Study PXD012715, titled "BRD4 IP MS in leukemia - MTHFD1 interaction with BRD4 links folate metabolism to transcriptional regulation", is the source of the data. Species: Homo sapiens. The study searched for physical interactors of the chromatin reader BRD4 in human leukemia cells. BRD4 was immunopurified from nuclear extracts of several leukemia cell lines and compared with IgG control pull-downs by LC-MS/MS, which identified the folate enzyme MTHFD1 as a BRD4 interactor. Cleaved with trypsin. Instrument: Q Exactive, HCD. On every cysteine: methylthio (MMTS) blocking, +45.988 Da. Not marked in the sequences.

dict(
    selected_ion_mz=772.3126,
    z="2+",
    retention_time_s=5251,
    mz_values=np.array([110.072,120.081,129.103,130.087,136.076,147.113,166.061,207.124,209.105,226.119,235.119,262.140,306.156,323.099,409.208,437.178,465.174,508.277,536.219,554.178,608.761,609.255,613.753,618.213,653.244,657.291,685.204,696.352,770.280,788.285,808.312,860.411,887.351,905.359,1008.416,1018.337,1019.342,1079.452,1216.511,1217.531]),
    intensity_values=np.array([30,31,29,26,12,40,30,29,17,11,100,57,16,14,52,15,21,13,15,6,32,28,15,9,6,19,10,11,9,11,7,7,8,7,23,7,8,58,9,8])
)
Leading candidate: DDPHACYSTVFDK (confidence 99%)
PTMs: only the fixed ones
Elemental formula: C66H94N16O23S2
Protein match: Albumin (ALB, P02769)
Protein positions: 387-399
Order not fixed by the main ion series: S8-T9
Marked peaks: H immonium (110.072), F immonium (120.081), y1-H2O+ (129.103), y1-NH3+ (130.087), Y immonium (136.076), y1+ (147.113), internal PH-CO (207.124), internal HA (209.105), internal PH (235.119), y2+ (262.140), internal PHA (306.156), y3+ (409.208), a4+ (437.178), b4+ (465.174), y4+ (508.277), y10++ (608.761), internal PHACY (618.213), y11++ (657.291), b6+ (685.204), y6+ (696.352), y8+ (1008.416), b9-H2O+ (1018.337), b9-H2O+ isotope (1019.342), y9+ (1079.452), y10+ (1216.511)